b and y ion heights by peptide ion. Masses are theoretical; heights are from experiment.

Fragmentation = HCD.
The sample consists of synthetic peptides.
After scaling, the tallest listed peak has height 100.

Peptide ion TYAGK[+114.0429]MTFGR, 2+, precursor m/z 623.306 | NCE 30
1) 981.493[100%] "y(8)"
2) 910.456[63%] "y(7)"
3) 265.118[44%] "b(2)"
4) 611.297[44%] "y(5)"
5) 491.250[31%] "y(8) 2+"
6) 480.257[19%] "y(4)"
7) 853.435[13%] "y(6)"
8) 572.782[11%] "y(9) 2+"
9) 336.155[10%] "b(3)"
10) 379.209[10%] "y(3)"
11) 455.732[10%] "y(7) 2+"
12) 232.140[8%] "y(2)"
13) 427.221[8%] "y(6) 2+"
14) 175.119[4%] "y(1)"
15) 635.315[4%] "b(5)"
16) 766.355[3%] "b(6)"
17) 393.177[2%] "b(4)"
18) 1144.557[2%] "y(9)"
19) 1014.471[1%] "b(8)"

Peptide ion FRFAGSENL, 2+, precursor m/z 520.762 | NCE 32
1) 795.378[100%] "b(7)"
2) 909.421[62%] "b(8)"
3) 666.336[55%] "b(6)"
4) 579.304[39%] "b(5)"
5) 132.102[28%] "y(1)"
6) 522.282[22%] "b(4)"
7) 246.145[18%] "y(2)"
8) 304.177[13%] "b(2)"
9) 375.187[8%] "y(3)"
10) 451.245[6%] "b(3)"
11) 398.193[4%] "b(7) 2+"
12) 333.672[3%] "b(6) 2+"
13) 455.214[1%] "b(8) 2+"

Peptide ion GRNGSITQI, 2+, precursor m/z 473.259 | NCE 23
1) 585.310[100%] "b(6)"
2) 686.358[73%] "b(7)"
3) 814.417[60%] "b(8)"
4) 407.712[32%] "b(8) 2+"
5) 132.102[31%] "y(1)"
6) 343.683[28%] "b(7) 2+"
7) 260.160[25%] "y(2)"
8) 361.208[20%] "y(3)"
9) 472.226[12%] "b(5)"
10) 214.130[3%] "b(2)"

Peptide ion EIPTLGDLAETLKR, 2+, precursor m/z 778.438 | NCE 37
1) 1002.558[100%] "y(9)"
2) 1115.642[54%] "y(10)"
3) 830.509[48%] "y(7)"
4) 717.425[38%] "y(6)"
5) 1313.742[35%] "y(12)"
6) 175.119[34%] "y(1)"
7) 1216.690[34%] "y(11)"
8) 657.375[28%] "y(12) 2+"
9) 945.536[20%] "y(8)"
10) 517.346[19%] "y(4)"
11) 646.388[18%] "y(5)"
12) 243.134[10%] "b(2)"
13) 558.325[10%] "y(10) 2+"
14) 501.783[8%] "y(9) 2+"
15) 608.848[8%] "y(11) 2+"
16) 303.214[4%] "y(2)"
17) 416.298[4%] "y(3)"
18) 415.758[3%] "y(7) 2+"
19) 441.234[2%] "b(4)"
20) 473.272[2%] "y(8) 2+"

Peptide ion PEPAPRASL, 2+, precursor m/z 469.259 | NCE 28
1) 711.415[100%] "y(7)"
2) 227.103[36%] "b(2)"
3) 356.211[31%] "y(7) 2+"
4) 543.325[14%] "y(5)"
5) 614.362[8%] "y(6)"
6) 840.457[4%] "y(8)"

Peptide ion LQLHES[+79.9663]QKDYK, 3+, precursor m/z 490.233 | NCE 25
1) 310.176[100%] "y(2)"
2) 614.274[98%] "y(9) 2+"
3) 580.261[54%] "b(9) 2+"
4) 242.150[44%] "b(2)"
5) 557.732[26%] "y(8) 2+"
6) 678.303[19%] "y(10) 2+"
7) 147.113[16%] "y(1)"
8) 522.747[9%] "b(8) 2+"
9) 425.203[6%] "y(3)"
10) 355.234[3%] "b(3)"
11) 492.293[3%] "b(4)"
12) 977.398[3%] "y(7)"
13) 341.182[2%] "y(5) 2+"